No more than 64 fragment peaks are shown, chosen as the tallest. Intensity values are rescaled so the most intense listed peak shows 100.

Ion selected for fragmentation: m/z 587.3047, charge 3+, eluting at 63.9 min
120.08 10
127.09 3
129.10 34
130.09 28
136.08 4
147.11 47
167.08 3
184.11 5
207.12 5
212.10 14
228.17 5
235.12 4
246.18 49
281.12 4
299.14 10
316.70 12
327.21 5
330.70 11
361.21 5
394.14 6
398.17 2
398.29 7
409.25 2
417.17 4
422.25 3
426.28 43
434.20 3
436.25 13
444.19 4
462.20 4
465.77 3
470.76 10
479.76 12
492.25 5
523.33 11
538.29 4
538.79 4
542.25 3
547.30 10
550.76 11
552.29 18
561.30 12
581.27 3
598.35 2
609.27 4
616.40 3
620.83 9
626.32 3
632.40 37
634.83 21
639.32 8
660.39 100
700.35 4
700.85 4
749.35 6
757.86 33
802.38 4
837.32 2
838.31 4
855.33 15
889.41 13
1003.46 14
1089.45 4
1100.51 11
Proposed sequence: [Carbamidomethyl]-RLVPHPNSYFMDVK, 0.70
Measured neutral mass: 1758.892 Da
Ion assignments: 147.11 -> y1 | 246.18 -> y2 | 361.21 -> y3 | 492.25 -> y4 | 639.32 -> y5 | 802.38 -> y6 | 889.41 -> y7 | 1003.46 -> y8 | 1100.51 -> y9 | 550.76 -> y9²⁺ | 327.21 -> b2 | 426.28 -> b3 | 523.33 -> b4 | 660.39 -> b5 | 330.70 -> b5²⁺ | 436.25 -> b7²⁺ | 479.76 -> b8²⁺ | 561.30 -> b9²⁺ | 634.83 -> b10²⁺ | 700.35 -> b11²⁺ | 757.86 -> b12²⁺ | 129.10 -> y1-H2O | 130.09 -> y1-NH3 | 228.17 -> y2-H2O | 542.25 -> y9-NH3²⁺ | 409.25 -> b3-NH3 | 470.76 -> b8-H2O²⁺ | 552.29 -> b9-H2O²⁺ | 626.32 -> b10-NH3²⁺ | 749.35 -> b12-NH3²⁺ | 398.29 -> a3 | 632.40 -> a5 | 184.11 -> int PN-CO | 207.12 -> int PH-CO | 212.10 -> int PN | 235.12 -> int PH | 281.12 -> int PNS-H2O | 299.14 -> int PNS | 394.14 -> int FMD | 398.17 -> int SYF | 462.20 -> int PNSY | 609.27 -> int PNSYF | 120.08 -> imm(F) | 136.08 -> imm(Y) | 700.85 -> b11²⁺ iso1

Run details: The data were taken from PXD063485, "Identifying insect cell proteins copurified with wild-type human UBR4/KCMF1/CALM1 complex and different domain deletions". The analysed material came from Trichoplusia ni. Experimental condition: strain: High Five cells; material: purified recombinant human UBR4/KCMF1/CALM1 complex with copurified insect proteins; extract: HisTrap affinity and size-exclusion purification. The sample was digested using trypsin. Mass spectrometer: Orbitrap Exploris 480. Fragmentation method: HCD.